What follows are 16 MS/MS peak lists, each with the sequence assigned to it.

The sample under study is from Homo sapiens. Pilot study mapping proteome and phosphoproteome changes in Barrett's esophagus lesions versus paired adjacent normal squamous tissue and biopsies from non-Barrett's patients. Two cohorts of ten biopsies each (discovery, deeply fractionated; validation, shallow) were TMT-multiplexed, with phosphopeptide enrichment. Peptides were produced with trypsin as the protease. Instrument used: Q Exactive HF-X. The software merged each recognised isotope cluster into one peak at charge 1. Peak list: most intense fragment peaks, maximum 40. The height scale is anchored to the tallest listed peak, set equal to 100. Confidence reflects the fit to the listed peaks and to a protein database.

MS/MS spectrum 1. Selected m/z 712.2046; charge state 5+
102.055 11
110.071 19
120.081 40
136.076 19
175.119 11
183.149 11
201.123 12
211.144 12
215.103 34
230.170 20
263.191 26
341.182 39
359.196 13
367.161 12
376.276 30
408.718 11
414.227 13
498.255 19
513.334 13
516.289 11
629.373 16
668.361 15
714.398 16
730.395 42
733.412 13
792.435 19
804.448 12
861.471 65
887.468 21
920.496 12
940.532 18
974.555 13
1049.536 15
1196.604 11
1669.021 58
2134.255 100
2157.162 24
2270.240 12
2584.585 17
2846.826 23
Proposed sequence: [+229.1629]-MITSAAGIISLLDEDEPQLK[+229.1629]EFALHK[+229.1629]
Certainty: 90%
Alternative assignments: none found
Source protein: 26S proteasome non-ATPase regulatory subunit 1 (PSMD1, Q99460)
Matched peaks: 861.471 = b7, 1669.021 = y10, 120.081 = F immonium, 376.276 = y1, 2157.162 = y14, 230.170 = tag ion, 110.071 = H immonium, 733.412 = b5, 513.334 = y2, 974.555 = b8, 804.448 = b6, 2270.240 = y15, 102.055 = E immonium

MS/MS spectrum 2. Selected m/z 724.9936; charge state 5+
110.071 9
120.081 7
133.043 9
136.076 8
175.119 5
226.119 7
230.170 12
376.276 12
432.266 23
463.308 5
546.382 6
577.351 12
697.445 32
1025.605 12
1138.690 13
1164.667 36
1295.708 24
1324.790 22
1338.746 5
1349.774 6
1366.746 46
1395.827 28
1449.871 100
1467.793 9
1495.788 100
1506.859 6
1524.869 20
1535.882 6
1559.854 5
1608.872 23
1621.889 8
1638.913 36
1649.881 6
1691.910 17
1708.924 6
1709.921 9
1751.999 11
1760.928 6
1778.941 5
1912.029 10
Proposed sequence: [+229.1629]-FSK[+229.1629]VEDMAELTC[+57.0215]LNEASVLHNLK[+229.1629]ER
Certainty: 99%
Alternative assignments: none found
Source protein: Myosin-9 (MYH9, P35579)
Matched peaks: 1495.788 = b9, 1366.746 = b8, 1638.913 = y12, 1164.667 = b6, 1395.827 = y10, 1295.708 = b7, 1608.872 = b10, 1324.790 = y9, 1524.869 = y11, 1691.910 = b11-18, 1138.690 = y7, 1025.605 = y6, 230.170 = tag ion, 1751.999 = y13, 1912.029 = y14, 1467.793 = a9, 110.071 = H immonium, 133.043 = C(cam) immonium, 1709.921 = b11, 1621.889 = y12-17, 120.081 = F immonium, 1506.859 = y11-18, 1338.746 = a8, 175.119 = y1

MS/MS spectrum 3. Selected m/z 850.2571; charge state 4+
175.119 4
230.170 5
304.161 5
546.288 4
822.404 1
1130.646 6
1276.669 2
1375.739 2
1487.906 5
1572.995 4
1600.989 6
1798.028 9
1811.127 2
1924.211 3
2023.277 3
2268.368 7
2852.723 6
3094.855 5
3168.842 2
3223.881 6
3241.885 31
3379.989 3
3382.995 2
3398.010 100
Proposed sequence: [+229.1629]-VK[+229.1629]AEEDK[+229.1629]IPLLVVGNK[+229.1629]SDLEER
Certainty: 90%
Alternative assignments: none found
Source protein: Ras-related protein Ral-B (RALB, P11234)
Matched peaks: 3398.010 = prec, 1798.028 = y14, 2268.368 = y16, 1600.989 = b8, 2852.723 = b18, 3223.881 = b21, 1130.646 = b6, 3094.855 = b20, 1487.906 = b7, 304.161 = y2, 230.170 = tag ion, 546.288 = y4, 175.119 = y1, 1572.995 = a8, 1924.211 = b11, 2023.277 = b12, 1811.127 = b10, 1375.739 = y10, 1276.669 = y9

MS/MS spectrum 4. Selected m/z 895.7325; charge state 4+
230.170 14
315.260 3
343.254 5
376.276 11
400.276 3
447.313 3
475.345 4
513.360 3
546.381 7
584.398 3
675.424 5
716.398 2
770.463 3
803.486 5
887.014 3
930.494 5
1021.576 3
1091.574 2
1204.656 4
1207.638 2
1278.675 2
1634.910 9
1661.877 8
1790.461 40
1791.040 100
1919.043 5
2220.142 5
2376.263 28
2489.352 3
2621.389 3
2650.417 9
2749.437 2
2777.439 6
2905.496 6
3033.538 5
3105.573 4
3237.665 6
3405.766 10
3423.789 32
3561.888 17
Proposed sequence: [+229.1629]-IAC[+57.0215]AAVDC[+57.0215]VK[+229.1629]DK[+229.1629]NQDLC[+57.0215]QQEAVK[+229.1629]
Certainty: 99%
Alternative assignments: none found
Source protein: Protein disulfide-isomerase A5 (PDIA5, Q14554)
Matched peaks: 1790.461 = prec(2+), 2376.263 = b15, 230.170 = tag ion, 376.276 = y1, 2650.417 = y16, 1661.877 = b11, 546.381 = y3, 2777.439 = b18, 3237.665 = y22, 2905.496 = b19, 930.494 = b7, 343.254 = b1, 675.424 = y4, 1919.043 = y12, 803.486 = y5, 1204.656 = y8, 475.345 = y2, 3105.573 = b21, 2489.352 = b16, 315.260 = a1, 2749.437 = a18, 1091.574 = y7, 716.398 = b5

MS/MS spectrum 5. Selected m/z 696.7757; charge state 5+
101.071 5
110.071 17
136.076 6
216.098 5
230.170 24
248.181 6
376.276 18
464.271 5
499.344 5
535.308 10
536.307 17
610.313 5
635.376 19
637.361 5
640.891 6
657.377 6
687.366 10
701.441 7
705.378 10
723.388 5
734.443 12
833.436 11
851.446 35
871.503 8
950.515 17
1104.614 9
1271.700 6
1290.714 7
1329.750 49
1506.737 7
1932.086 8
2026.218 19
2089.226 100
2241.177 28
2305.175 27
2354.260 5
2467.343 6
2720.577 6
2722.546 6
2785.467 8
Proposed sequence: [+229.1629]-YAATSQVLLPSK[+229.1629]DVM[+15.9949]QGTDEHVVC[+57.0215]K[+229.1629]
Certainty: 90%
Alternative assignments: none found
Source protein: Immunoglobulin heavy constant mu (IGHM, P01871)
Matched peaks: 851.446 = b6, 230.170 = tag ion, 635.376 = y3, 376.276 = y1, 110.071 = H immonium, 536.307 = y2, 950.515 = b7, 734.443 = y4, 833.436 = b6-18, 535.308 = b3, 705.378 = b5-18, 871.503 = y5, 657.377 = internal-PSK[+229.1629]D, 136.076 = Y immonium, 723.388 = b5, 464.271 = b2, 101.071 = Q immonium

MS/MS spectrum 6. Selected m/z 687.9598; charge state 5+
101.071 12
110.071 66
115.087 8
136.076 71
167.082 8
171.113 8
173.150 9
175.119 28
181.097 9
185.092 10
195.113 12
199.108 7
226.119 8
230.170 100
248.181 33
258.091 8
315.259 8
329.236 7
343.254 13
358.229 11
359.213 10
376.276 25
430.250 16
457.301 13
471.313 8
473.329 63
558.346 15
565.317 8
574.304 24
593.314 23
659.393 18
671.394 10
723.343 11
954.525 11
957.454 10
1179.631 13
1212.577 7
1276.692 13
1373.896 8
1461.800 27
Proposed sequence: [+229.1629]-EAYPTPTK[+229.1629]DLHQPSLSPASPHSQGFER
Certainty: 90%
Alternative assignments: none found
Source protein: Oxysterol-binding protein-related protein 8 (OSBPL8, Q9BZF1)
Matched peaks: 230.170 = tag ion, 136.076 = Y immonium, 110.071 = H immonium, 175.119 = y1, 1461.800 = b9, 593.314 = b3, 430.250 = b2, 101.071 = Q immonium, 723.343 = y6, 671.394 = internal-PTK[+229.1629]D, 957.454 = y8, 359.213 = b1, 565.317 = a3, 226.119 = y3(2+), 1212.577 = y11

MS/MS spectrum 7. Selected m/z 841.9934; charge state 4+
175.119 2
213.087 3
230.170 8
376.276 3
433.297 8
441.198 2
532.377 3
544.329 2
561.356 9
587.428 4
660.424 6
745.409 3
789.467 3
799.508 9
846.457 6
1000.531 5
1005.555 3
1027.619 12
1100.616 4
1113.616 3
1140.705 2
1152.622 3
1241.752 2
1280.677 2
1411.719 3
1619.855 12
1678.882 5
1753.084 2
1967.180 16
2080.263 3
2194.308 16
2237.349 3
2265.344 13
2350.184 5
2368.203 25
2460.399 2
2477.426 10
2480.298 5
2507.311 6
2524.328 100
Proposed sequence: [+229.1629]-K[+229.1629]PDIDITGPK[+229.1629]VDINAPDVEVQGK[+229.1629]
Certainty: 99%
Alternative assignments: none found
Source protein: Neuroblast differentiation-associated protein AHNAK (AHNAK, Q09666)
Matched peaks: 2194.308 = b14, 1967.180 = b12, 2265.344 = b15, 1027.619 = b5, 2477.426 = b17, 561.356 = y3, 799.508 = b3, 433.297 = y2, 230.170 = tag ion, 660.424 = y4, 587.428 = b1, 1100.616 = y8, 789.467 = y5, 2080.263 = b13, 376.276 = y1, 2237.349 = a15, 2460.399 = b17-17, 544.329 = y3-17, 441.198 = internal-PDID, 1241.752 = b7, 1140.705 = b6, 1753.084 = b10

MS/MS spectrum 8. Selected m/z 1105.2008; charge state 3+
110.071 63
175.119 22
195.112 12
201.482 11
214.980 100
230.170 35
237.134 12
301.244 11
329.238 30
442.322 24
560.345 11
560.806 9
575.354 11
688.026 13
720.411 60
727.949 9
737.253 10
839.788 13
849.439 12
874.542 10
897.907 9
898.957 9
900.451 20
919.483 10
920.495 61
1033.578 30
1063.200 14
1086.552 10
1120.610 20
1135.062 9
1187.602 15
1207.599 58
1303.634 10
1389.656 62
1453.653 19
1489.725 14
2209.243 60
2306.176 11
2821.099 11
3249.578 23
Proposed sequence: [+229.1629]-VLYDAELSQM[+15.9949]QTHVSDTSVVLSM[+15.9949]DNNR
Certainty: 90%
Alternative assignments: none found
Source protein: Keratin, type II cytoskeletal 4 (KRT4, P19013)
Matched peaks: 110.071 = H immonium, 1389.656 = y13-64, 920.495 = b6, 720.411 = b4, 230.170 = tag ion, 329.238 = b1, 1033.578 = b7, 442.322 = b2, 175.119 = y1, 900.451 = y8-64, 1120.610 = b8, 1453.653 = y13, 1187.602 = y11-64, 237.134 = internal-HV, 301.244 = a1, 1086.552 = y10-64

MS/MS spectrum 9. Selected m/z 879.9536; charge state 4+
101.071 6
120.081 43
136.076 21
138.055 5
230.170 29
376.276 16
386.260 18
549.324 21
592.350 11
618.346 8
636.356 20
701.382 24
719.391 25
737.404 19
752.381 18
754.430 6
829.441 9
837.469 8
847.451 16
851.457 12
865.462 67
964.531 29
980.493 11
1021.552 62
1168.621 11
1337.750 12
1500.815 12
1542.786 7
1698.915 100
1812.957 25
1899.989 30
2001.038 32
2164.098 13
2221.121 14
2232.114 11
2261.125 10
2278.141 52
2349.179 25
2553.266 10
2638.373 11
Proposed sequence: [+229.1629]-GVYSTQVGFAGGYTSNPTYK[+229.1629]EVC[+57.0215]SEK[+229.1629]
Certainty: 99%
Alternative assignments: none found
Source protein: Mitochondrial peptide methionine sulfoxide reductase (MSRA, Q9UJ68)
Matched peaks: 1698.915 = y10, 865.462 = b6, 1021.552 = b8, 2278.141 = y16, 120.081 = F immonium, 2001.038 = y13, 1899.989 = y12, 964.531 = b7, 230.170 = tag ion, 1812.957 = y11, 719.391 = b5-18, 2349.179 = y17, 136.076 = Y immonium, 549.324 = b3, 636.356 = b4, 737.404 = b5, 386.260 = b2, 752.381 = y4, 376.276 = y1, 847.451 = b6-18, 2221.121 = y15, 2164.098 = y14, 1500.815 = y8, 1337.750 = y7, 851.457 = y5, 1168.621 = b9, 592.350 = y3, 980.493 = y6, 2553.266 = y19, 2261.125 = y16-17, 618.346 = b4-18, 837.469 = a6, 101.071 = Q immonium

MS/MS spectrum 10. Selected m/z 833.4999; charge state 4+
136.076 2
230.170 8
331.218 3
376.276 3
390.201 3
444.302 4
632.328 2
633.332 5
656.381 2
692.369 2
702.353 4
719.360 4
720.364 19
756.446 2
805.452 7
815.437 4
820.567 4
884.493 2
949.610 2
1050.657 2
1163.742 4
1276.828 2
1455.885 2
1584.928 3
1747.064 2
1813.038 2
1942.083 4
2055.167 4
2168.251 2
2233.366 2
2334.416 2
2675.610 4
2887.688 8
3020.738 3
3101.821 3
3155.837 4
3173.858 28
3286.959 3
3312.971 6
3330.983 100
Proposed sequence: [+229.1629]-TLPDEVLTK[+229.1629]EVEELILTESK[+229.1629]K[+229.1629]
Certainty: 99%
Alternative assignments: none found
Source protein: Apoptosis inhibitor 5 (API5, Q9BZZ5)
Matched peaks: 3330.983 = prec, 230.170 = tag ion, 2887.688 = y19, 1942.083 = b13, 1163.742 = y6, 444.302 = b2, 820.567 = y3, 2055.167 = b14, 2675.610 = y17, 331.218 = b1, 376.276 = y1, 1584.928 = b10, 1050.657 = y5, 656.381 = b4, 2168.251 = b15, 1455.885 = b9, 2334.416 = y14, 2233.366 = y13, 1813.038 = b12, 949.610 = y4, 1747.064 = y11, 1276.828 = y7, 884.493 = b6

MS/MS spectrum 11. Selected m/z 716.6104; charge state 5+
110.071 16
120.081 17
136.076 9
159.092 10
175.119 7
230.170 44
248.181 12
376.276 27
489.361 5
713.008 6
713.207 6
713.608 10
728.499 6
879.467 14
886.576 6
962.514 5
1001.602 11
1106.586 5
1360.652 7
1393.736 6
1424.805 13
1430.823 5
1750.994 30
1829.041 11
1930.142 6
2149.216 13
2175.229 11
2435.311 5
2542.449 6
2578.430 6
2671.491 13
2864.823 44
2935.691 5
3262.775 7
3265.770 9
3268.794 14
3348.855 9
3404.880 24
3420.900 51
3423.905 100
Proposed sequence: [+229.1629]-K[+229.1629]IADDK[+229.1629]YNDTFWK[+229.1629]EFGTNIK[+229.1629]
Certainty: 90%
Alternative assignments: none found
Source protein: Endoplasmin (HSP90B1, P14625)
Matched peaks: 230.170 = tag ion, 1750.994 = b9, 376.276 = y1, 120.081 = F immonium, 2671.491 = b14, 1001.602 = b5, 1829.041 = y11, 159.092 = W immonium, 136.076 = Y immonium, 886.576 = b4, 713.008 = prec-18(5+), 713.207 = prec-17(5+), 2578.430 = y15, 2542.449 = b13, 489.361 = y2

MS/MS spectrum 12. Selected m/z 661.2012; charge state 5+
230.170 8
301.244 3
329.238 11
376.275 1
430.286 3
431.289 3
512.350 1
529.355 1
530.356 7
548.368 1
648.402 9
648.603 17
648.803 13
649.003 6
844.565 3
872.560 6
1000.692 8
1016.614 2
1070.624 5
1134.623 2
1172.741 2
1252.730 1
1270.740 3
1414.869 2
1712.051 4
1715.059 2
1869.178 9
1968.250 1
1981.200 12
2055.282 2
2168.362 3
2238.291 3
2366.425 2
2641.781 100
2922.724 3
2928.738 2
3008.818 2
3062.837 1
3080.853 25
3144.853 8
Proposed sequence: [+229.1629]-IK[+229.1629]GDM[+15.9949]DISVPK[+229.1629]LEGDLK[+229.1629]GPK[+229.1629]
Certainty: 90%
Alternative assignments: none found
Source protein: Neuroblast differentiation-associated protein AHNAK (AHNAK, Q09666)
Matched peaks: 648.603 = prec-64(5+) iso1, 648.803 = prec-64(5+) iso2, 1869.178 = y11, 648.402 = prec-64(5+), 1000.692 = y5, 230.170 = tag ion, 872.560 = b4, 649.003 = prec-64(5+) iso3, 1070.624 = b6-64, 2168.362 = y14, 844.565 = a4, 2238.291 = b15-64, 1270.740 = b8-64, 1134.623 = b6, 1414.869 = y9, 2366.425 = y16-64, 2055.282 = y13, 1172.741 = y7, 1968.250 = y12, 376.275 = y1

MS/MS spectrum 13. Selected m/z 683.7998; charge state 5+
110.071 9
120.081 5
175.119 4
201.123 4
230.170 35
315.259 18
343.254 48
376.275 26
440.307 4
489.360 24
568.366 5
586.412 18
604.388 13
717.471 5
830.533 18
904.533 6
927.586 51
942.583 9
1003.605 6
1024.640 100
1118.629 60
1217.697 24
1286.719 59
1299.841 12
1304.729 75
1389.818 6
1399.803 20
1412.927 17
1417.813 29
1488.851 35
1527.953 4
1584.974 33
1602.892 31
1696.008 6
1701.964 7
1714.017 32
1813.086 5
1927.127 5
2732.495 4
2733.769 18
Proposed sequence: [+229.1629]-MK[+229.1629]GEVDVSLANVEGDLK[+229.1629]GPALDIK[+229.1629]
Certainty: 99%
Alternative assignments: none found
Source protein: Neuroblast differentiation-associated protein AHNAK (AHNAK, Q09666)
Matched peaks: 1304.729 = b8, 1118.629 = b6, 1286.719 = b8-18, 1488.851 = b10, 230.170 = tag ion, 1584.974 = y11, 1714.017 = y12, 1602.892 = b11, 1417.813 = b9, 376.275 = y1, 1217.697 = b7, 489.360 = y2, 1399.803 = b9-18, 1412.927 = y9, 604.388 = y3, 1299.841 = y8, 942.583 = y7, 1701.964 = b12, 1003.605 = b5, 904.533 = b4, 1696.008 = y12-18, 1389.818 = a9, 1813.086 = y13, 1927.127 = y14, 717.471 = y4, 201.123 = internal-SL, 1527.953 = y10

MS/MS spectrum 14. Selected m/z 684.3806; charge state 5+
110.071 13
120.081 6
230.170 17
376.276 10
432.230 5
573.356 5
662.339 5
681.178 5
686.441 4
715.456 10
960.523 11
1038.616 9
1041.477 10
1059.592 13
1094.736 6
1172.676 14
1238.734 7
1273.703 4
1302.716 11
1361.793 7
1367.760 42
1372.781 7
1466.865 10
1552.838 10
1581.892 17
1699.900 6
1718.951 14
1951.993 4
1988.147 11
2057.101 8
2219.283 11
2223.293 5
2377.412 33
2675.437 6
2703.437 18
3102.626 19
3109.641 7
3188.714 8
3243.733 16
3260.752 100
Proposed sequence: [+229.1629]-SDVMYTDWK[+229.1629]K[+229.1629]DK[+229.1629]C[+57.0215]EPLEK[+229.1629]
Certainty: 85%
Alternative assignments: none found
Source protein: Alpha-1-acid glycoprotein 2 (ORM2, P19652)
Matched peaks: 2377.412 = y11, 2703.437 = b14, 230.170 = tag ion, 376.276 = y1, 715.456 = y4, 1041.477 = b7, 2057.101 = b11, 1361.793 = y7, 2675.437 = a14, 432.230 = b2, 662.339 = b4

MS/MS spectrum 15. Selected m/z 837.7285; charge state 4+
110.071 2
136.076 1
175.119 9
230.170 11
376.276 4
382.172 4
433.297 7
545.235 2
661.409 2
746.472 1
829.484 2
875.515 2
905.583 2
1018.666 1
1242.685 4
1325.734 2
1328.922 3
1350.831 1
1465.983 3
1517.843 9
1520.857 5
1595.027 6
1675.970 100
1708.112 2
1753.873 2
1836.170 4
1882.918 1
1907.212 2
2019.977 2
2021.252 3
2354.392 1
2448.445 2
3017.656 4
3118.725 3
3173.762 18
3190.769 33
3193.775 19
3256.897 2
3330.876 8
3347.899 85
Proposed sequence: [+229.1629]-K[+229.1629]LTGIK[+229.1629]HELQANC[+57.0215]YEEVK[+229.1629]DR
Certainty: 99%
Alternative assignments: none found
Source protein: Cofilin-1 (CFL1, P23528)
Matched peaks: 3347.899 = prec, 3173.762 = b19, 230.170 = tag ion, 175.119 = y1, 1595.027 = b8, 1836.170 = b10, 1328.922 = b6, 1465.983 = b7, 2021.252 = b12, 2019.977 = y14, 1708.112 = b9, 875.515 = y5, 1753.873 = y12, 110.071 = H immonium, 1907.212 = b11, 136.076 = Y immonium, 1882.918 = y13, 746.472 = y4

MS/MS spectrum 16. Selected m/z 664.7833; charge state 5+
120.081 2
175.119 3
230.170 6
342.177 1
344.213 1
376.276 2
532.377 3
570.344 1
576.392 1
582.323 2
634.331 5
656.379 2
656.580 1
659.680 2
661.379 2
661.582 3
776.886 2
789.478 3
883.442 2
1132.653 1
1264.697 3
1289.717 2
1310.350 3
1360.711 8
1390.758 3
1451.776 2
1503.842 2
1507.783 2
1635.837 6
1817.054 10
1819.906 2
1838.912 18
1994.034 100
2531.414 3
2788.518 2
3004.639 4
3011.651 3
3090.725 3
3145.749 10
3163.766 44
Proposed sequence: [+229.1629]-TETQEK[+229.1629]NTLPTK[+229.1629]ETIEQEK[+229.1629]R
Certainty: 90%
Alternative assignments: none found
Source protein: Thymosin beta-10 (TMSB10, P63313)
Matched peaks: 1817.054 = y11, 230.170 = tag ion, 175.119 = y1, 1390.758 = b8, 2531.414 = b16, 532.377 = y2, 661.582 = prec-17(5+) iso1, 789.478 = y4, 1503.842 = b9, 2788.518 = b18, 661.379 = prec-17(5+), 1289.717 = b7, 1132.653 = y7